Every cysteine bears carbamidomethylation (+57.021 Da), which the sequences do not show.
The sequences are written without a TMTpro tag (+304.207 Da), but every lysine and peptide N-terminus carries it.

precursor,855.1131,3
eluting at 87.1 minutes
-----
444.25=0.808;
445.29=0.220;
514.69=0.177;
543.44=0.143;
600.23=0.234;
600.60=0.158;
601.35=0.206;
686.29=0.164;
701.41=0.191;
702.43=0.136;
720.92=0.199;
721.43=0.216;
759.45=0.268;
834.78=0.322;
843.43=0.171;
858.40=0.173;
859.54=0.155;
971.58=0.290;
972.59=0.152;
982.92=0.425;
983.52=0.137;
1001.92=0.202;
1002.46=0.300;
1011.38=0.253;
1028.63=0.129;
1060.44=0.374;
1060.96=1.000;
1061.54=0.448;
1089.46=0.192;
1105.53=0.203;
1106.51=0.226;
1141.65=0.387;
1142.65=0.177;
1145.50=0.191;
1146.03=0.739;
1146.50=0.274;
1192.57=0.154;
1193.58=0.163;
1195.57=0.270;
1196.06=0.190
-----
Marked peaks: 444.25 is y4+ | 543.44 is y5+ +V | 600.23 is y6+ +G | 701.41 is y7+ +T | 1105.53 is y10+ +CDE | 1192.57 is y11+ +S | 759.45 is b4+ | 971.58 is b6+ +VL | 1028.63 is b7+ +G | 1141.65 is b8+ +I | 686.29 is b10++ +ET | 982.92 is b15++ | 1060.96 is b17++ +GV | 1146.03 is b19++ +GI | 1195.57 is b20++ +V | 720.92 is b11-H2O++ | 1001.92 is b16-H2O++ | 858.40 is b5+ or b13-H2O++ | 445.29 is y4+ isotope | 972.59 is b6+ isotope | 1142.65 is b8+ isotope
Likeliest peptide: DEPLVLGIETSCDETGVGIVR
Certainty: confident
Elemental formula: C103[13C]7H184N26[15N]2O39S | Matched intensity: 60% | Backbone bonds with an ion: 12 of 20 | Protein: tRNA N6-adenosine threonylcarbamoyltransferase (tsaD, A0A291QDS9) | Organism: Streptomyces formicae

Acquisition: The sample derives from Streptomyces formicae. Cleavage enzyme: trypsin. Instrument: Orbitrap Eclipse; fragmentation: CID. Expect fragment mass errors of up to 0.5 m/z.